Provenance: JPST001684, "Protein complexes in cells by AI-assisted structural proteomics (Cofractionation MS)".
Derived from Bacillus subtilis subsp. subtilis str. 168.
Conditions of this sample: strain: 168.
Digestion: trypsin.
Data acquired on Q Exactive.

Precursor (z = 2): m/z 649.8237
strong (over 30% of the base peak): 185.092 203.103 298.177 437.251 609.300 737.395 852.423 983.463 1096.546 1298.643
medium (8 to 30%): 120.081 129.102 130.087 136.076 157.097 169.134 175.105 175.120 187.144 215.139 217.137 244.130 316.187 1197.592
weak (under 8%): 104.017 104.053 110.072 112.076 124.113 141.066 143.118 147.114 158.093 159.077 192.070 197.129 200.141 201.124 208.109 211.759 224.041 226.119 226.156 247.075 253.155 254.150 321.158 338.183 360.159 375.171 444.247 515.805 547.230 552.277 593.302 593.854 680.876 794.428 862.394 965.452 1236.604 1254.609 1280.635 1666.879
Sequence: TTLMDKGDVYR (confidence 99%)
Monoisotopic mass: 1297.6336 Da
Precursor mass error: -0.6 ppm
Bonds covered: 10 of 10
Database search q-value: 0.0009
Source protein: Adenine phosphoribosyltransferase (apt, O34443)
Precursor neutral mass: 1297.633 Da
Cleavage: one end was not made by the enzyme
Residues the ladder does not order: none
Annotation: {"104.053": "immonium M", "136.076": "immonium Y", "158.093": "y1-NH3+", "175.120": "y1+", "185.092": "b2-H2O+", "187.144": "internal-TL-CO", "197.129": "internal-TL-H2O", "203.103": "b2+", "215.139": "internal-TL", "244.130": "internal-DK", "247.075": "internal-MD", "298.177": "b3-H2O+", "316.187": "b3+", "321.158": "y2-NH3+", "338.183": "y2+", "360.159": "internal-LMD", "375.171": "internal-MDK", "437.251": "y3+", "552.277": "y4+", "609.300": "y5+", "737.395": "y6+", "852.423": "y7+", "862.394": "b8+", "965.452": "y8-H2O+", "983.463": "y8+", "1096.546": "y9+", "1197.592": "y10+", "1298.643": "p+"}